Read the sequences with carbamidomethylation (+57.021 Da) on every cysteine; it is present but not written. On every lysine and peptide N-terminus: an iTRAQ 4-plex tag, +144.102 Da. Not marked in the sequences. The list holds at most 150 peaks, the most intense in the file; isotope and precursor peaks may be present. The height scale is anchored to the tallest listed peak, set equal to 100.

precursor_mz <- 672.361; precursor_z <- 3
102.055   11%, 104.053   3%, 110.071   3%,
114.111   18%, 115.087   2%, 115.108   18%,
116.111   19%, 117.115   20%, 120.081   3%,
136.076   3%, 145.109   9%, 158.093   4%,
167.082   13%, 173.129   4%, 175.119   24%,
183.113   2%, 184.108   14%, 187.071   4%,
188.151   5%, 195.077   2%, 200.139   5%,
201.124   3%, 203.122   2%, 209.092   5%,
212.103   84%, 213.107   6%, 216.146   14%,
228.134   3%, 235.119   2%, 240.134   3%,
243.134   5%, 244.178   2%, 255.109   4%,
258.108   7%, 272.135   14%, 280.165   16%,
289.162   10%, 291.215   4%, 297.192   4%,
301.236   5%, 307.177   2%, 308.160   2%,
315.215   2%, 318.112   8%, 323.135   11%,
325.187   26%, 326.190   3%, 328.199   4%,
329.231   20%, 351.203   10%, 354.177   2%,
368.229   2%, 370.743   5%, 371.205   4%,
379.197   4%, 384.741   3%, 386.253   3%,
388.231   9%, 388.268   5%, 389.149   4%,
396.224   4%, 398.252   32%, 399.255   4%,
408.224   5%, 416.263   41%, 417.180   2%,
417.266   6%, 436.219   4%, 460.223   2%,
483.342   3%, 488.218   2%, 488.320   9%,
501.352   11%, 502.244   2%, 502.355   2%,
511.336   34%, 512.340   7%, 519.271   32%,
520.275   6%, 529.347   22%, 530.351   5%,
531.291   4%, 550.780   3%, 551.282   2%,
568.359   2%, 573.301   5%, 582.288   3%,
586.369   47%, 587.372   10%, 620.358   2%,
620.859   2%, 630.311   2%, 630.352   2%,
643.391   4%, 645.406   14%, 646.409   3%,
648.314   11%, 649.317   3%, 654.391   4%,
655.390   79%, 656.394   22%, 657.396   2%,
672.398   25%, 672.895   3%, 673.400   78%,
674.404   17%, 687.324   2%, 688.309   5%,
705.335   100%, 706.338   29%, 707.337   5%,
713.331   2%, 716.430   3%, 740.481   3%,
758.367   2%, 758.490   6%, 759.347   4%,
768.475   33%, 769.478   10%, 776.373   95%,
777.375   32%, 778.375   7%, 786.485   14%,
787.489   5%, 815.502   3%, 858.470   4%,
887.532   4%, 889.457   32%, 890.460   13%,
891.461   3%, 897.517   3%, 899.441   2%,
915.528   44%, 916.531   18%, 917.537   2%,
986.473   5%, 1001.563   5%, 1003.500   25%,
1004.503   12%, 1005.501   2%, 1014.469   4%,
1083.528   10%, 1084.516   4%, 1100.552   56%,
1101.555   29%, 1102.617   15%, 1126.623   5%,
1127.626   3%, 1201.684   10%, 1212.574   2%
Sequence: ALSLGSLEPNLAGEMVNR
Confidence: confident, 99%
PTMs: only the fixed ones
Monoisotopic mass: 2014.0639 Da
Matched intensity: 79%
Bonds covered: 16 of 17
Measured neutral mass: 2014.061 Da
Order not fixed by the main ion series: S6-L7
Interpreted peaks: 102.055 = imm E | 104.053 = imm M | 114.111 = reporter | 115.108 = reporter | 116.111 = reporter | 117.115 = reporter | 145.109 = tag ion | 158.093 = y1-NH3 | 173.129 = internal LS-CO | 175.119 = y1 | 183.113 = internal LS-H2O | 184.108 = internal PN-CO | 187.071 = internal GE | 188.151 = a1 | 200.139 = internal NL-CO | 201.124 = internal LS | 212.103 = internal PN | 213.107 = internal PN isotope | 216.146 = b1 | 228.134 = internal NL | 243.134 = internal LE | 258.108 = internal AGE | 272.135 = y2-NH3 | 289.162 = y2 | 301.236 = a2 | 318.112 = internal GEM | 325.187 = internal PNL | 326.190 = internal PNL isotope | 329.231 = b2 | 371.205 = y3-NH3 | 388.231 = y3 | 388.268 = a3 | 389.149 = internal AGEM | 396.224 = internal PNLA | 398.252 = b3-H2O | 399.255 = b3-H2O isotope | 416.263 = b3 | 417.180 = internal GEMV | 417.266 = b3 isotope | 501.352 = a4 | 502.355 = a4 isotope | 511.336 = b4-H2O | 512.340 = b4-H2O isotope | 519.271 = y4 | 520.275 = y4 isotope | 529.347 = b4 | 530.351 = b4 isotope | 550.780 = y10++ | 551.282 = y10++ isotope | 568.359 = b5-H2O | 582.288 = internal PNLAGE | 586.369 = b5 | 587.372 = b5 isotope | 648.314 = y5 | 649.317 = y5 isotope | 655.390 = b6-H2O | 656.394 = b6-H2O isotope | 657.396 = b6-H2O 2nd isotope | 687.324 = y6-H2O | 688.309 = y6-NH3 | 705.335 = y6 | 706.338 = y6 isotope | 707.337 = y6 2nd isotope | 758.367 = y7-H2O | 758.490 = a7 | 759.347 = y7-NH3 | 768.475 = b7-H2O | 769.478 = b7-H2O isotope | 776.373 = y7 | 777.375 = y7 isotope | 778.375 = y7 2nd isotope | 786.485 = b7 | 787.489 = b7 isotope | 887.532 = a8 | 889.457 = y8 | 890.460 = y8 isotope | 891.461 = y8 2nd isotope | 897.517 = b8-H2O | 915.528 = b8 | 916.531 = b8 isotope | 917.537 = b8 2nd isotope | 986.473 = y9-NH3 | 1003.500 = y9 | 1004.503 = y9 isotope | 1005.501 = y9 2nd isotope | 1083.528 = y10-NH3 | 1100.552 = y10 | 1101.555 = y10 isotope | 1126.623 = b10 | 1127.626 = b10 isotope | 1212.574 = y11-NH3

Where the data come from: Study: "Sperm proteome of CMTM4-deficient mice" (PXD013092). The sample comes from Mus musculus. Conditions of this sample: material: sperm; itraq mix: Cmtm4 knockout and wild type. Peptides were produced with trypsin as the protease. Which instrument? Q Exactive.